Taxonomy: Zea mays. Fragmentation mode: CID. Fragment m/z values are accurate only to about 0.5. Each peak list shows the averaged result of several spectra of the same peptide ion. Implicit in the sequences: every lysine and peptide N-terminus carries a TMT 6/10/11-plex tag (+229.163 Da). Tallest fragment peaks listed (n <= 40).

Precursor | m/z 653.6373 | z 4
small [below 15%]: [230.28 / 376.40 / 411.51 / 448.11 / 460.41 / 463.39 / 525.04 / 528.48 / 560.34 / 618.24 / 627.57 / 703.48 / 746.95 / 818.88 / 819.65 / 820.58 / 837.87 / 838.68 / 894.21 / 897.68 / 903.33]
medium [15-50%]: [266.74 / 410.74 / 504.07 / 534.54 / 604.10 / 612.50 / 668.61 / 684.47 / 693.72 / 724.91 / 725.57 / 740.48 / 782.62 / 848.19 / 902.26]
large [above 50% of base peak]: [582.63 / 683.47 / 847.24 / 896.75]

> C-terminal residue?
The residue is lysine (K).

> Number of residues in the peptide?
18 amino acid residues.

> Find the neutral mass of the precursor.
That works out to 2610.520 Da: (m/z − 1.00728) × 4.

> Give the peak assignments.
376.40 y_1 | 463.39 y_2 | 534.54 y_3 | 504.07 y_5++ | 604.10 y_7++ | 668.61 y_8++ | 724.91 y_9++ | 782.62 y_10++ | 847.24 y_11++ | 896.75 y_12++ | 612.50 b_4 | 683.47 b_5 | 410.74 b_6++ | 460.41 b_7++ | 525.04 b_8++ | 582.63 b_9++ | 703.48 b_11++ | 746.95 b_12++ | 693.72 b_15+++ | 684.47 b_5 13C

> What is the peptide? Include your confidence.
IVGIAHVEDLESIKDASK - 99%

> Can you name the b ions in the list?
b4, b5, b6, b7, b8, b9, b11, b12 and b15.